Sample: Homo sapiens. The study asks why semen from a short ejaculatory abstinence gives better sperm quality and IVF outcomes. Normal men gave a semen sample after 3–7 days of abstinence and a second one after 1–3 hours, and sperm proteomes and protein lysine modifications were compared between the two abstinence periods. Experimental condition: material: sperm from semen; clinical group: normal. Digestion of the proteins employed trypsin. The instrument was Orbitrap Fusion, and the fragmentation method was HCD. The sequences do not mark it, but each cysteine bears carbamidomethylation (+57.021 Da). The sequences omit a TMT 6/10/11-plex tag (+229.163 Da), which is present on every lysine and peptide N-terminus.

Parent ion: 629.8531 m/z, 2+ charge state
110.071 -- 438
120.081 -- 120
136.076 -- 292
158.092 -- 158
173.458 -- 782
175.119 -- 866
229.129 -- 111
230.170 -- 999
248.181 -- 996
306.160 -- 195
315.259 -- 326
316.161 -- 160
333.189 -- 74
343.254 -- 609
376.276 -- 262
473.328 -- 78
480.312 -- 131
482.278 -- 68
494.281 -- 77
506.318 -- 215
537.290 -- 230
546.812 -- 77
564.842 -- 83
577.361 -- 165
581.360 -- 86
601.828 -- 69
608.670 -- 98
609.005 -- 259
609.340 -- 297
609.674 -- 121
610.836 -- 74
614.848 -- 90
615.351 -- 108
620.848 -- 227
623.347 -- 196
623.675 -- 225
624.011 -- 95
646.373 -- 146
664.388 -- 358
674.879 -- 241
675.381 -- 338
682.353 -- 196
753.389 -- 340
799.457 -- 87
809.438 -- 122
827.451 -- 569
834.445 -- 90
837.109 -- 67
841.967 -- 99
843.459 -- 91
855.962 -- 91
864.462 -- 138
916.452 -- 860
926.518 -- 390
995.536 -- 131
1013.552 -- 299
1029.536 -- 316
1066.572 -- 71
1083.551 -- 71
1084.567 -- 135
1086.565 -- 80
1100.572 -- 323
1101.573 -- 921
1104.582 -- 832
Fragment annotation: 136.076 imm(Y), 158.092 y1-NH3+, 175.119 y1+, 229.129 y2-NH3+, 230.170 tag ion, 315.259 a1+, 316.161 y3-NH3+, 333.189 y3+, 343.254 b1+, 506.318 b2+, 577.361 b3+, 620.848 precursor-H2O++, 646.373 b4-H2O+, 664.388 b4+, 682.353 y6+, 753.389 y7+, 799.457 a5+, 809.438 b5-H2O+, 827.451 b5+, 916.452 y8+, 926.518 b6+, 995.536 b7-H2O+, 1013.552 b7+, 1066.572 b8-H2O+
What it could be:
1. LYASYVSAR, 0.99
PTMs: only the fixed ones
Mass error: -0.3 ppm
Share of listed intensity explained: 46%
Bond coverage: 8 of 8
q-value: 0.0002
Protein: Coiled-coil domain-containing protein 166 (CCDC166, P0CW27)
Protein positions: 75-83
Protein's organism: Homo sapiens
Residues whose order the peaks leave open: none